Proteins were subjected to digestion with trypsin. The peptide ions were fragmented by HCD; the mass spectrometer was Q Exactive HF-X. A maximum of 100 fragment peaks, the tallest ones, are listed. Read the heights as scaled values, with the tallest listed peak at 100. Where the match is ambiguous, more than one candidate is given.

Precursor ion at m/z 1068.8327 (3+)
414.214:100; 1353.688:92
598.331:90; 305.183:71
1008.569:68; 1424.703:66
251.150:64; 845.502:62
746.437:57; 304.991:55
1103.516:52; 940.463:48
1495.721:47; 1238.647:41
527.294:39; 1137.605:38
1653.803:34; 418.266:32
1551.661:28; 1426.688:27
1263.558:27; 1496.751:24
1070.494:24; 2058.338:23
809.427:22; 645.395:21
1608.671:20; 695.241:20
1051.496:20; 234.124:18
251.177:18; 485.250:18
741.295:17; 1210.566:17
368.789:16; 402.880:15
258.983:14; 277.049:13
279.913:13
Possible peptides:
1. IHYIAPNMYC[+57.0215]C[+57.0215]GAGTAADTEYVTNLISAK [0.99]
Modifications: carbamidomethylation on C10 and carbamidomethylation on C11; Elemental formula: C139H214N36O45S3; Monoisotopic mass: 3203.4726 Da; Precursor mass error: +1.1 ppm; Bond coverage: 20 of 28; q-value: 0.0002; Precursor neutral mass: 3203.476 Da
Explained peaks: b3 414.214; y12 1353.688; b5 598.331; y3 305.183; y9 1008.569; y13 1424.703; b2 251.150; y8 845.502; y7 746.437; b9 1103.516; b8 940.463; y11 1238.647; b4 527.294; y10 1137.605; y16 1653.803; y4 418.266; b13 1551.661; b10 1263.558; b7 809.427; y6 645.395; b14 1608.671; y20^2+ 1051.496; internal HYIA 485.250